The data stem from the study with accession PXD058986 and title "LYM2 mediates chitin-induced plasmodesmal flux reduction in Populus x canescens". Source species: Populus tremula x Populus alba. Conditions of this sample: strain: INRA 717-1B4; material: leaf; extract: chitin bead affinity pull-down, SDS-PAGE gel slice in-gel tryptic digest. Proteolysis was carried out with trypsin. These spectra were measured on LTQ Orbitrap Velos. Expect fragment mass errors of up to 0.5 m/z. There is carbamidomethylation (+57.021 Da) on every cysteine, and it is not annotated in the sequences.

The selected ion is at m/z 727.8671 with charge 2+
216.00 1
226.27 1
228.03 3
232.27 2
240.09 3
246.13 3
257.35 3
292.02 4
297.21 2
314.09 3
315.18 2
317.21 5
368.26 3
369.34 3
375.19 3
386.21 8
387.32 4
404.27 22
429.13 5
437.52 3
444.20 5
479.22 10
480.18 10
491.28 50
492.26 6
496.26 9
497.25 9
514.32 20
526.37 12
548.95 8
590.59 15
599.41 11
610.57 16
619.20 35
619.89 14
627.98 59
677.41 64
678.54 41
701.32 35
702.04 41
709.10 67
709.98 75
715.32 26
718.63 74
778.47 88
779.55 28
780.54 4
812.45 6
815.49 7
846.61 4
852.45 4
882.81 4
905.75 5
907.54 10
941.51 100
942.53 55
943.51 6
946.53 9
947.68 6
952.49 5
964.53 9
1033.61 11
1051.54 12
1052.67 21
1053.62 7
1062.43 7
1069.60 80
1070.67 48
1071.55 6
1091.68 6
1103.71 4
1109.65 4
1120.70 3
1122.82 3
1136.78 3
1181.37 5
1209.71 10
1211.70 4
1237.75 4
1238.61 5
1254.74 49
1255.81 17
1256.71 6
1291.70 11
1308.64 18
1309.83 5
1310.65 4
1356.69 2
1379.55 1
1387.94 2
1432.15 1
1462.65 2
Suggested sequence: SLGQQYTWSSAVK
Certainty: 99%
PTMs: none; Elemental formula: C65H99N17O21; Precursor error: -0.3 ppm; Explained intensity: 60%; Backbone bonds with an ion: 11 of 12; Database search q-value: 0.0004; Neutral mass: 1453.720 Da
Fragment ions:
240.09  b3-H2O
246.13  y2
317.21  y3
368.26  b4-H2O
369.34  b4-NH3
386.21  b4
404.27  y4
491.28  y5
492.26  y5 isotope
496.26  b5-H2O
514.32  b5
526.37  y9-H2O^2
599.41  y10^2
627.98  y11^2
677.41  y6
718.63  precursor-H2O^2
778.47  y7
779.55  y7 isotope
941.51  y8
942.53  y8 isotope
946.53  b8-H2O
947.68  b8-H2O isotope
964.53  b8
1033.61  b9-H2O
1051.54  b9
1069.60  y9
1070.67  y9 isotope
1120.70  b10-H2O
1209.71  b11
1254.74  y11
1255.81  y11 isotope
1291.70  b12-NH3
1308.64  b12
1309.83  b12 isotope